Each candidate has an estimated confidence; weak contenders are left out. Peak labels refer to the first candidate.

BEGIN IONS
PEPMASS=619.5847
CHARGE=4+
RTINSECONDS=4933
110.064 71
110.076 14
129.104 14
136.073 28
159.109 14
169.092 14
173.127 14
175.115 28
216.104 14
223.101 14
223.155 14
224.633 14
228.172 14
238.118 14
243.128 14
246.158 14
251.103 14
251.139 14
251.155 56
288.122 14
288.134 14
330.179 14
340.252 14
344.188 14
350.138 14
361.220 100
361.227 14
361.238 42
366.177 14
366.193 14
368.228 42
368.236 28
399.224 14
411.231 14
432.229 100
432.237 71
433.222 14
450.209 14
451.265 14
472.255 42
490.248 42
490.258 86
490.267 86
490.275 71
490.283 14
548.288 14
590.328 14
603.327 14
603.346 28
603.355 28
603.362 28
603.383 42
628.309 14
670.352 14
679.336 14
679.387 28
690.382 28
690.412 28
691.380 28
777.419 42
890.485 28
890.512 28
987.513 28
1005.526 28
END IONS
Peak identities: 361.220 is y3 +SVR | 490.258 is y4 +E | 603.346 is y5 +L | 690.382 is y6 +S | 777.419 is y7 +S | 890.485 is y8 +L | 1005.526 is y9 +D | 228.172 is b2 +KV | 432.229 is b4 +GM[+15.9949] | 344.188 is y3-17 | 472.255 is y4-18 | 987.513 is y9-18 | 368.228 is b4-64 | 670.352 is b13-18(2+) | 366.177 is HLD internal | 451.265 is SILH internal | 136.073 is immonium Y
Proposed peptide: KVGM[+15.9949]PAGSYSILHLDLSSLESVR
Certainty: high
Mods: oxidation on M4
Chemical formula: C108H179N29O35S
Calculated mass: 2474.2839 Da
Precursor error: +10.4 ppm
Matched intensity: 36%
Bonds covered: 9 of 22
Protein's organism: Chlamydomonas reinhardtii
Neutral mass: 2474.310 Da
Residues whose order the peaks leave open: K1-V2, G3-M4, P5-L14, S21-R23

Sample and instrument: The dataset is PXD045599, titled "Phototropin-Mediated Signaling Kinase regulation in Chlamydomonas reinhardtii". The sample is from Chlamydomonas reinhardtii. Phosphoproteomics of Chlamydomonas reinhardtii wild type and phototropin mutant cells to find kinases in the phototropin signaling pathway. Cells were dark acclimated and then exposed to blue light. The sample was digested using trypsin. Acquisition was done on TripleTOF 5600.